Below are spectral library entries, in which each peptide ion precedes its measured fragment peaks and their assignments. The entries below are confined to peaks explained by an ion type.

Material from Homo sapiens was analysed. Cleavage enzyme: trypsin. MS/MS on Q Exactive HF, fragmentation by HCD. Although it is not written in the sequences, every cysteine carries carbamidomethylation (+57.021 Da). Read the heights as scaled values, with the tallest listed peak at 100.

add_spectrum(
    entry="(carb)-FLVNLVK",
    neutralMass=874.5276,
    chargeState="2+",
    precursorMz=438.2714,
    ions=[(120.081,100,"imm F"),(129.102,6,"y_1-H2O+"),(130.087,6,"y_1-NH3+"),(147.113,13,"y_1+"),(163.087,68,"a_1+"),(185.165,5,"int LV-CO"),(191.082,37,"b_1+"),(200.140,6,"int NL-CO"),(213.159,5,"int LV"),(214.119,20,"int VN"),(228.135,8,"int NL"),(228.171,1,"y_2-H2O+"),(246.181,15,"y_2+"),(304.167,8,"b_2+"),(327.203,51,"int LVN"),(359.264,7,"y_3+"),(403.236,1,"b_3+"),(426.272,5,"int VNLV"),(440.286,13,"int LVNL"),(456.282,4,"y_4-NH3+"),(473.308,16,"y_4+"),(555.354,2,"y_5-NH3+"),(572.377,57,"y_5+"),(685.461,31,"y_6+")]
)
How sure: 0.90

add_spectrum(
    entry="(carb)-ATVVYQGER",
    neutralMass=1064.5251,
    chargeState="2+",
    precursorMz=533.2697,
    ions=[(136.076,9,"imm Y"),(171.149,6,"int VV-CO"),(173.129,11,"int TV-CO"),(175.119,16,"y_1+"),(183.113,4,"int TV-H2O"),(188.103,6,"a_2+"),(198.088,36,"b_2-H2O+"),(199.145,3,"int VV"),(201.124,7,"int TV"),(216.098,29,"b_2+"),(287.171,6,"a_3+"),(292.128,4,"int YQ"),(297.156,35,"b_3-H2O+"),(315.166,25,"b_3+"),(344.156,3,"y_3-NH3+"),(361.183,14,"y_3+"),(414.235,5,"b_4+"),(472.216,5,"y_4-NH3+"),(489.240,16,"y_4+"),(635.281,3,"y_5-NH3+"),(652.305,82,"y_5+"),(734.347,3,"y_6-NH3+"),(751.373,100,"y_6+"),(850.441,22,"y_7+"),(951.487,10,"y_8+")]
)
How sure: 0.90

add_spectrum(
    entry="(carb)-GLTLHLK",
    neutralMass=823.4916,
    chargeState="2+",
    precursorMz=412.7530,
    ions=[(129.102,15,"y_1-H2O+"),(130.086,13,"y_1-NH3+"),(147.113,21,"y_1+"),(186.124,9,"a_2+"),(187.144,11,"int LT-CO"),(214.118,20,"b_2+"),(215.139,4,"int LT"),(223.155,16,"int LH-CO"),(251.150,54,"int LH"),(260.197,24,"y_2+"),(297.155,10,"b_3-H2O+"),(297.192,8,"y_5-H2O++"),(306.196,12,"y_5++"),(315.166,4,"b_3+"),(334.187,9,"int TLH-H2O"),(352.197,62,"int TLH"),(364.233,14,"int LHL"),(379.244,4,"y_3-H2O+"),(397.255,49,"y_3+"),(465.280,22,"int LTLH"),(510.339,36,"y_4+"),(565.307,4,"b_5+"),(593.374,7,"y_5-H2O+"),(611.386,100,"y_5+"),(724.467,6,"y_6+")]
)
How sure: 0.85

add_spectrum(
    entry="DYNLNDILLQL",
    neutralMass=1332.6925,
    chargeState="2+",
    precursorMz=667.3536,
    ions=[(132.102,13,"y_1+"),(136.075,14,"imm Y"),(199.180,12,"int IL-CO"),(200.139,8,"int NL-CO"),(201.123,6,"int DI-CO"),(227.175,11,"int IL"),(228.134,7,"int NL"),(229.118,6,"int DI"),(230.076,7,"int ND"),(242.149,100,"y_2-H2O+"),(243.133,51,"y_2-NH3+"),(251.102,65,"a_2+"),(260.160,26,"y_2+"),(278.114,7,"int YN"),(279.097,18,"b_2+"),(343.160,27,"int LND"),(373.247,6,"y_3+"),(393.139,28,"b_3+"),(456.245,14,"int LNDI"),(457.200,12,"int NLND"),(506.224,12,"b_4+"),(620.267,7,"b_5+"),(718.264,11,"b_6-NH3+"),(735.290,12,"b_6+"),(831.349,17,"b_7-NH3+"),(848.372,11,"b_7+"),(944.441,7,"b_8-NH3+"),(961.452,6,"b_8+")]
)
How sure: 0.99